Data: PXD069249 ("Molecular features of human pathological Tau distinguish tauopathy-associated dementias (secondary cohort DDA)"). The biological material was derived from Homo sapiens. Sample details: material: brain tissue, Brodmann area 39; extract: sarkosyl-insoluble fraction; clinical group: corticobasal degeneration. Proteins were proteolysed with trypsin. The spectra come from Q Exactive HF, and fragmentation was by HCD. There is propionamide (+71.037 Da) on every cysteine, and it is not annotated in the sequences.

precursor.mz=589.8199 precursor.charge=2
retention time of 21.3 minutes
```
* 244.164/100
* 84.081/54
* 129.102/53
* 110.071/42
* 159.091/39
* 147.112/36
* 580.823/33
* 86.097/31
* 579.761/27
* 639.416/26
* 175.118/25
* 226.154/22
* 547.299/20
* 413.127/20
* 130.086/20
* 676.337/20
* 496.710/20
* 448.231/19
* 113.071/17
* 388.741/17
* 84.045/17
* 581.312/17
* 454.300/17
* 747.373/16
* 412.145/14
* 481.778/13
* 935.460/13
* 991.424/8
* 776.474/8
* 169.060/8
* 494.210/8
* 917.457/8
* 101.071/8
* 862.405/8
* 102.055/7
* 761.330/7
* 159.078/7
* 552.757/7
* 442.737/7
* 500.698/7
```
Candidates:
1) ESWHGKPLPK, 99%
Mods: none
Mass error: +0.7 ppm
Matched intensity: 62%
Cleavages seen: 6 of 9
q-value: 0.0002
Organism: Homo sapiens
Order not shown by the fragments: E1-S2, G5-K6, P7-L8
Peak annotations: y1 = 147.112; y2 = 244.164; y4 = 454.300; y6 = 639.416; y7 = 776.474; y7 2+ = 388.741; y8 2+ = 481.778; b8 = 935.460; y1-H2O = 129.102; y1-NH3 = 130.086; y2-H2O = 226.154; b8-H2O = 917.457; a1 = 102.055; immonium E-H2O = 84.045; immonium K-NH3 = 84.081; immonium L/I = 86.097; immonium H = 110.071; immonium W = 159.091
Likely also present: QGEDAEVVCR (2+, m/z 588.77): y1 = 175.118; y3 = 448.231; y4 = 547.299; y5 = 676.337; y6 = 747.373; y7 = 862.405